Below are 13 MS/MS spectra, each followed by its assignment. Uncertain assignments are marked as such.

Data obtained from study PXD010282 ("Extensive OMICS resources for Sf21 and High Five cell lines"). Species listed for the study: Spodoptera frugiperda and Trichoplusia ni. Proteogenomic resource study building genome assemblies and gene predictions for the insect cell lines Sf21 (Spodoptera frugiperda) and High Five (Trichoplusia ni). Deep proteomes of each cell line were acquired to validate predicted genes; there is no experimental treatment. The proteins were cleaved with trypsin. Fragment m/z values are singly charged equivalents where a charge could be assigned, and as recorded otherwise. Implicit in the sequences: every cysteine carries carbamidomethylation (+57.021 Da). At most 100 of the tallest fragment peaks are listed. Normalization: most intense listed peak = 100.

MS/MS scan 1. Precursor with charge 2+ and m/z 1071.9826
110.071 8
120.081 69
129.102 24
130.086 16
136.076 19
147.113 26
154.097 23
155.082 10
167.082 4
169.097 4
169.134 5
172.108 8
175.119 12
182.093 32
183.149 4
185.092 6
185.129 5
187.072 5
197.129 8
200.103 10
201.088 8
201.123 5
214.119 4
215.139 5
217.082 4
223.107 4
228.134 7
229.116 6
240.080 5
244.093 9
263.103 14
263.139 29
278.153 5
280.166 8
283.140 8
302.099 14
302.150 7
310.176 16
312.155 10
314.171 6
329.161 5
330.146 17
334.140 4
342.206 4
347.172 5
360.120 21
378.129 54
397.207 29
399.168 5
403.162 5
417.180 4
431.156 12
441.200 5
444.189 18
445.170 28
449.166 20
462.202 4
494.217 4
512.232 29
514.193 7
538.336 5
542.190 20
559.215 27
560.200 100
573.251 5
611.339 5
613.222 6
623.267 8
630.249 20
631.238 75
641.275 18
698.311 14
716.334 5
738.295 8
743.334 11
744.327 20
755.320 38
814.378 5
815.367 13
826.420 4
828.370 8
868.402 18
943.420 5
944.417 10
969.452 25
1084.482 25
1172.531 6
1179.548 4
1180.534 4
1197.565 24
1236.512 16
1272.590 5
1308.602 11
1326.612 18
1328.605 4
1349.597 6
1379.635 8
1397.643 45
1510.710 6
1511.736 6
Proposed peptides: not identified
Measured neutral mass: 2141.951 Da

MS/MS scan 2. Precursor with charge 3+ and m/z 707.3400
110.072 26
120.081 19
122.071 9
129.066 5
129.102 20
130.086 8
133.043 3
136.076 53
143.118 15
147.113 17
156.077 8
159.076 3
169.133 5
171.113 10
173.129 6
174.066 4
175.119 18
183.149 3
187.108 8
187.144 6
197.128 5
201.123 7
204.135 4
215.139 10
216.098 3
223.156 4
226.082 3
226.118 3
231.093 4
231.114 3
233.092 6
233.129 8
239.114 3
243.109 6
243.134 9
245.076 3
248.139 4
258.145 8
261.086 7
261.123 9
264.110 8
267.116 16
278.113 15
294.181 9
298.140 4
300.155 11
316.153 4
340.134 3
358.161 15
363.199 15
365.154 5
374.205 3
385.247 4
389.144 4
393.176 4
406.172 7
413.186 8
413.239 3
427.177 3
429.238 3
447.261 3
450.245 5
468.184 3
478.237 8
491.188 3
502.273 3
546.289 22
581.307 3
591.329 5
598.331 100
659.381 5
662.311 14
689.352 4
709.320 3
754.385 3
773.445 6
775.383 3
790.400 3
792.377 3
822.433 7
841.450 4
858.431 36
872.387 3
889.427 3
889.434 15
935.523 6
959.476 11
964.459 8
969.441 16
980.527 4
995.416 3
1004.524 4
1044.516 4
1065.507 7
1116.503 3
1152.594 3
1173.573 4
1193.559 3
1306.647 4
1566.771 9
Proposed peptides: no confident match
Measured neutral mass: 2118.998 Da

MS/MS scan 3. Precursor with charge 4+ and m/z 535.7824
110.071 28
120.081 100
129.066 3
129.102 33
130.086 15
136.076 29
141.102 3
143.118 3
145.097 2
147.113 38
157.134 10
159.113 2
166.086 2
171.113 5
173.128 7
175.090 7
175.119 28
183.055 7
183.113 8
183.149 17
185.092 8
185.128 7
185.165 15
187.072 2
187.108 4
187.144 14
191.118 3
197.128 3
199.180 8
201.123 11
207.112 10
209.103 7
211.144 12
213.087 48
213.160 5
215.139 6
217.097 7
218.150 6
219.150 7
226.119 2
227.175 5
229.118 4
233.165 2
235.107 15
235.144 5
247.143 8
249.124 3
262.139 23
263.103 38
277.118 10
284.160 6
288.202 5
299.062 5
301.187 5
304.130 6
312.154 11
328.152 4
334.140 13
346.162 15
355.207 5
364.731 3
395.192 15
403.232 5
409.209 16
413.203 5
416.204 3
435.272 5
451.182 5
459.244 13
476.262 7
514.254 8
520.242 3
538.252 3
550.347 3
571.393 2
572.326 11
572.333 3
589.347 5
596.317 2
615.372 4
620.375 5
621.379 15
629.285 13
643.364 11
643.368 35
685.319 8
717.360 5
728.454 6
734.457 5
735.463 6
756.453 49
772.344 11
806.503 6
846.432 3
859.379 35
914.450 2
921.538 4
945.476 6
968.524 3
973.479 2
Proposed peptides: no peptide assigned
Measured neutral mass: 2139.100 Da

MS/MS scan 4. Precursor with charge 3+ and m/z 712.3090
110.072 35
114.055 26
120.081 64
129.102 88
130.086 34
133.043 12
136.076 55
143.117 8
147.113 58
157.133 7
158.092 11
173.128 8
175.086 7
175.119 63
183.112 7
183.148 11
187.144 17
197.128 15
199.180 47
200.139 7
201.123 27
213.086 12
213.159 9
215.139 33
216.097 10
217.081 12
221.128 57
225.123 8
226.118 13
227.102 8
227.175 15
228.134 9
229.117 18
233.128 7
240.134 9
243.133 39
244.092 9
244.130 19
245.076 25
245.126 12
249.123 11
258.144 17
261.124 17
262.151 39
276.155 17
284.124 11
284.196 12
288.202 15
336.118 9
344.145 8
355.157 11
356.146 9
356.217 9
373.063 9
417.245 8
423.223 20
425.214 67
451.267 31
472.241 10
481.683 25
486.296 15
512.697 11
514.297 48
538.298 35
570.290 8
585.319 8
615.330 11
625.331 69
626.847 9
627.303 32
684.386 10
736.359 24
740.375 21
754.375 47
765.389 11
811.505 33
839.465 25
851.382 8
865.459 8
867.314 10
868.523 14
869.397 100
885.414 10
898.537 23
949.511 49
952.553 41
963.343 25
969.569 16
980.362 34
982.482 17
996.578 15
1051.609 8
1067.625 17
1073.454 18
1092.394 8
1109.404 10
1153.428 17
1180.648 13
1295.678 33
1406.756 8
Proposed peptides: no reliable match
Measured neutral mass: 2133.905 Da

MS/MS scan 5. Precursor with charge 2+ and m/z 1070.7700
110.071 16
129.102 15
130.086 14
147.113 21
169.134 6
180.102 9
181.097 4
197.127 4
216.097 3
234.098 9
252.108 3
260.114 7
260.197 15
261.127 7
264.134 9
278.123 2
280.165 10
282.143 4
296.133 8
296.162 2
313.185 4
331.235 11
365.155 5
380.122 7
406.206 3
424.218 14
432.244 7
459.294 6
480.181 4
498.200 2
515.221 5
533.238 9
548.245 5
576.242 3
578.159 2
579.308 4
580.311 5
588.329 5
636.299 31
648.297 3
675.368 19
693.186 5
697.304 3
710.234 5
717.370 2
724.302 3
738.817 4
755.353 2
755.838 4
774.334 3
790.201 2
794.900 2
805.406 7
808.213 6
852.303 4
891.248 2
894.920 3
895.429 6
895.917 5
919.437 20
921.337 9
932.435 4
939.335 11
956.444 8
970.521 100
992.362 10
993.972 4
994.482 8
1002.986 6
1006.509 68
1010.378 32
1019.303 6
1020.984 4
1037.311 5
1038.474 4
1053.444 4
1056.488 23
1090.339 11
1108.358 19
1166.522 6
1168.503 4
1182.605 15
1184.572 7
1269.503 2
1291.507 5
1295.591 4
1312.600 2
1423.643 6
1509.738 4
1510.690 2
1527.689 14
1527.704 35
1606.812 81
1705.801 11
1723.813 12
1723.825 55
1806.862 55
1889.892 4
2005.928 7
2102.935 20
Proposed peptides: no reliable match
Measured neutral mass: 2139.525 Da

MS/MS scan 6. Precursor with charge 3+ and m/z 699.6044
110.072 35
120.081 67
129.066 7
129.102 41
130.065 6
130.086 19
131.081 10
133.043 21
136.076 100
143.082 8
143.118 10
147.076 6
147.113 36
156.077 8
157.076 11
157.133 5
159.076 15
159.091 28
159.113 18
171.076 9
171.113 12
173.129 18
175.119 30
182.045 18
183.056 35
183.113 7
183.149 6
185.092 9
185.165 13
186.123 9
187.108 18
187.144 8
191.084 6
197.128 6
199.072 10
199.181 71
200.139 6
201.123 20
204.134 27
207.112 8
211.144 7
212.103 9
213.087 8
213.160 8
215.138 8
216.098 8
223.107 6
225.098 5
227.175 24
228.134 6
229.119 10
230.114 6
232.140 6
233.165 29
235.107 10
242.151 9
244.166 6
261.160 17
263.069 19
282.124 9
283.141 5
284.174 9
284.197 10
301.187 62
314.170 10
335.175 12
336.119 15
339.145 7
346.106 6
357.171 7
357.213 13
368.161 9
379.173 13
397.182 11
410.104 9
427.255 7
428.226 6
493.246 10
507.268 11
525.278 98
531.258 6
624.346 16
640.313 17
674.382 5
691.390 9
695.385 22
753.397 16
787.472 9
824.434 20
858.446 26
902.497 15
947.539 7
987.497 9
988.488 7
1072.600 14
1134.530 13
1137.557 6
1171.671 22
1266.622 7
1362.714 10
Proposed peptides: unidentified
Measured neutral mass: 2095.791 Da

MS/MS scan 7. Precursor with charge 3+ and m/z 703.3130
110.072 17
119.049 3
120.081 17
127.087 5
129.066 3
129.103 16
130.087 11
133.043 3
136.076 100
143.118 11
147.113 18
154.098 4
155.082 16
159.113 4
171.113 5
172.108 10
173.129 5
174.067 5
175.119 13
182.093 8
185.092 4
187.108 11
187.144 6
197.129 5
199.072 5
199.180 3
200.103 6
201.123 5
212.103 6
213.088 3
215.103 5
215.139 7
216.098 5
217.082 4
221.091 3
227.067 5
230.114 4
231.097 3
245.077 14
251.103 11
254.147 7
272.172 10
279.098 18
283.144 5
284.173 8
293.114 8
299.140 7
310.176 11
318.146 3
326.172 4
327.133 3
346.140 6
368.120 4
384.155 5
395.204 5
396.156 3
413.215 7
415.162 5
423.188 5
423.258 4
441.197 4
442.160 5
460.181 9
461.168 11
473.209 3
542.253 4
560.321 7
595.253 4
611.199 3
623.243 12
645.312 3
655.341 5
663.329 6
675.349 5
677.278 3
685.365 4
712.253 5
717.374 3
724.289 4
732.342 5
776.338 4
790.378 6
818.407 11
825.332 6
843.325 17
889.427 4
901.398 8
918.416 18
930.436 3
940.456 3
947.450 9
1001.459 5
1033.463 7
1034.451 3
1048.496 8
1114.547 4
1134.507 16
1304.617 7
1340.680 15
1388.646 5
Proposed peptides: none found
Measured neutral mass: 2106.917 Da

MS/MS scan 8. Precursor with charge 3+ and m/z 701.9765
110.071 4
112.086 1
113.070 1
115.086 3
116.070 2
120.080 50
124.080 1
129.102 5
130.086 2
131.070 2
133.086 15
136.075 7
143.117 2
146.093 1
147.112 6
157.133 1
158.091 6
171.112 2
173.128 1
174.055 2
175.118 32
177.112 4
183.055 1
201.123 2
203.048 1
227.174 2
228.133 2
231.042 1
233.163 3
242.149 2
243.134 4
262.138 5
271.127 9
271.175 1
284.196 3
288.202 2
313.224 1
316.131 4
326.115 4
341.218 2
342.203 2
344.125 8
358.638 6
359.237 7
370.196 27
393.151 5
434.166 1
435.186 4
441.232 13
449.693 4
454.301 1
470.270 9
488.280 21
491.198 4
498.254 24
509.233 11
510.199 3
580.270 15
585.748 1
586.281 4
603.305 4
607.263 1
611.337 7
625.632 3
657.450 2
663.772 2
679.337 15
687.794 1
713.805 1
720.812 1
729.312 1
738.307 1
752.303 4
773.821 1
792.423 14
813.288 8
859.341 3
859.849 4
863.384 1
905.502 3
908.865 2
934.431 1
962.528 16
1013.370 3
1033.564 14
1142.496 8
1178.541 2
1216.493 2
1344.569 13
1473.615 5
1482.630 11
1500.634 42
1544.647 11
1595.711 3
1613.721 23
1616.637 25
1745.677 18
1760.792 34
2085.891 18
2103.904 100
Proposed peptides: unidentified
Measured neutral mass: 2102.908 Da

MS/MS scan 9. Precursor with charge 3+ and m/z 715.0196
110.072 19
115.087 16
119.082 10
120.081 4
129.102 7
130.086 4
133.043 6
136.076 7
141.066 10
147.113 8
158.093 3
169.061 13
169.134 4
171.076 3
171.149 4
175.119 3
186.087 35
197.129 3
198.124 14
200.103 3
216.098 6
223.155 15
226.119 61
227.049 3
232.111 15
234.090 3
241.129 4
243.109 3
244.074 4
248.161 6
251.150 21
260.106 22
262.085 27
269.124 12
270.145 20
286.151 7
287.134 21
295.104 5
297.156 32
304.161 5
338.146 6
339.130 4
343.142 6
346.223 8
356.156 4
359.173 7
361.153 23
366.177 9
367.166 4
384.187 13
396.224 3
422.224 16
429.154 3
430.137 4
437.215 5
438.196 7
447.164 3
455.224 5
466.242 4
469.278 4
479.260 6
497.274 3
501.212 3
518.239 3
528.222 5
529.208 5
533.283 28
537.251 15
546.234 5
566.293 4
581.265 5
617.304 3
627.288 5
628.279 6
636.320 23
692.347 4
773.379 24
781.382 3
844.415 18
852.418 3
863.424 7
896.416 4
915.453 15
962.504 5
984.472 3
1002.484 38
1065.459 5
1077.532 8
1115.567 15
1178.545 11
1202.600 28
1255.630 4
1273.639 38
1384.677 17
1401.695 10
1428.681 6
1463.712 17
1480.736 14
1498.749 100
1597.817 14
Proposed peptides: not identified
Measured neutral mass: 2142.037 Da

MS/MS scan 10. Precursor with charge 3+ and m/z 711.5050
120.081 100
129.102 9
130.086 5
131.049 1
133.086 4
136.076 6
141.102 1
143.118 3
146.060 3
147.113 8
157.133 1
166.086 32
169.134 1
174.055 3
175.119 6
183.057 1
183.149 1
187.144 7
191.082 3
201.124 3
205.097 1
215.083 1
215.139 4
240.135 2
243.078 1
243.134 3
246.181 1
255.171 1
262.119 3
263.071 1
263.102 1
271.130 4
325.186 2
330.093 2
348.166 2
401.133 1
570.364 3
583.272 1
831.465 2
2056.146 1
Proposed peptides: none found
Measured neutral mass: 2131.493 Da

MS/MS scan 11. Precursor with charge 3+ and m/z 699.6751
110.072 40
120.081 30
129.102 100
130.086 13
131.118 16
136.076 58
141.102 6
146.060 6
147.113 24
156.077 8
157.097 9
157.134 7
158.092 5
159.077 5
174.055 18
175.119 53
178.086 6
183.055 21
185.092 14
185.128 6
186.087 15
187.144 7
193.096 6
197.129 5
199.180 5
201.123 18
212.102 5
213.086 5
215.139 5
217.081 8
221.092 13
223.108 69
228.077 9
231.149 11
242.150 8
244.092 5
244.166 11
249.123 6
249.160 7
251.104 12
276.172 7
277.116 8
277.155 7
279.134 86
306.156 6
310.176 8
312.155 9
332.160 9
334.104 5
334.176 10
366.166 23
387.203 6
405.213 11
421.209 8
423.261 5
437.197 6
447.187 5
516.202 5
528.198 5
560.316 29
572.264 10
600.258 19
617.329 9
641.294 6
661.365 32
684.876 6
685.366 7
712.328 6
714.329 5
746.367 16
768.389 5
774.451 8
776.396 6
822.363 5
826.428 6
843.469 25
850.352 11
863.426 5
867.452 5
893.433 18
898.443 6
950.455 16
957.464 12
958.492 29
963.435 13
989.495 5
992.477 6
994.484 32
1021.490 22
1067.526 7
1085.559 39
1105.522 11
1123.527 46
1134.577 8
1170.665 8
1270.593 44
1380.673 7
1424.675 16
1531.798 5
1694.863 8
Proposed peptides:
  SYPAHMYIIASSSEHLYK, confident
Chemical formula: C96H141N23O28S; Measured neutral mass: 2096.003 Da
Annotation: immonium H at 110.072; y1-H2O at 129.102; y1-NH3 at 130.086; immonium Y at 136.076; y1 at 147.113; a2 at 223.108; b2 at 251.104; internal-PAH at 306.156; y2 at 310.176; internal-YPA at 332.160; y3 at 423.261; internal-PAHM at 437.197; y4 at 560.316; internal-PAHMY at 600.258; y6 at 776.396; a7 at 822.363; b7 at 850.352; y7 at 863.426; y8 at 950.455; b8 at 963.435; y9 at 1021.490; y10 at 1134.577

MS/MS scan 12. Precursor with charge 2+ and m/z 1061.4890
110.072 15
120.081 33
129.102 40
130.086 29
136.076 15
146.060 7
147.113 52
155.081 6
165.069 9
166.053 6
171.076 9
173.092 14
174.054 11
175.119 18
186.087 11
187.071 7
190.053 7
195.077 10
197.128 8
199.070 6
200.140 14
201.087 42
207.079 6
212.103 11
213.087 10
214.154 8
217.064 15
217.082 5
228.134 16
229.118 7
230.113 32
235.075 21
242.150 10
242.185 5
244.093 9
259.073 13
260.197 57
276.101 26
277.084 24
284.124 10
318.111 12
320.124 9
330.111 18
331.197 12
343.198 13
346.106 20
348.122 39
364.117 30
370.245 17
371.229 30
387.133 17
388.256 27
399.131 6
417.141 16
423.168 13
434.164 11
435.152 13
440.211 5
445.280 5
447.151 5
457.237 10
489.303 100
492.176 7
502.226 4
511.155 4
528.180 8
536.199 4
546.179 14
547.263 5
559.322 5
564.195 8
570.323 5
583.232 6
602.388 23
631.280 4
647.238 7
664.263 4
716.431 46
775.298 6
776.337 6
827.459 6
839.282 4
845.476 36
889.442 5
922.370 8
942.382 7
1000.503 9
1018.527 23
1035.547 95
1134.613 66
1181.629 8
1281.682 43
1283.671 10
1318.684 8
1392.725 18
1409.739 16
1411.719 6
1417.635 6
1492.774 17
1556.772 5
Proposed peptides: no confident match
Measured neutral mass: 2120.963 Da

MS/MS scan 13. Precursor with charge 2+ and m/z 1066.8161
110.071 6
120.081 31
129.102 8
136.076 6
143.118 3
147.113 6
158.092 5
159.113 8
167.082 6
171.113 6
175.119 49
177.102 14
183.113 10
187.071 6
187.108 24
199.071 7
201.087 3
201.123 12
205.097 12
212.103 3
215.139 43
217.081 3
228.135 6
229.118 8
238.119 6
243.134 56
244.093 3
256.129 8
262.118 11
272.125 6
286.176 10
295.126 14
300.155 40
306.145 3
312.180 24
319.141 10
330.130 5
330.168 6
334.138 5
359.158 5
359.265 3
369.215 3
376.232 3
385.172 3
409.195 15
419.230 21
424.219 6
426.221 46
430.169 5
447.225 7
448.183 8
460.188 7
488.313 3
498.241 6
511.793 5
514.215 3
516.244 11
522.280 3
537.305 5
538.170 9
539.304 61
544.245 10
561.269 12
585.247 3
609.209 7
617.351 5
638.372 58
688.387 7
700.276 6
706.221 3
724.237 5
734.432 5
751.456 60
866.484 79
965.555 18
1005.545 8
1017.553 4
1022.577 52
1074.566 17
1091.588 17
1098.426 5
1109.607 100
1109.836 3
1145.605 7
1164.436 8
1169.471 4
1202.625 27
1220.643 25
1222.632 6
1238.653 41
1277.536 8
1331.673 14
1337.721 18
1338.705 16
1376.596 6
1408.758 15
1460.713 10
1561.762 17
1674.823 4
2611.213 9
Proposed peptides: none found
Measured neutral mass: 2131.618 Da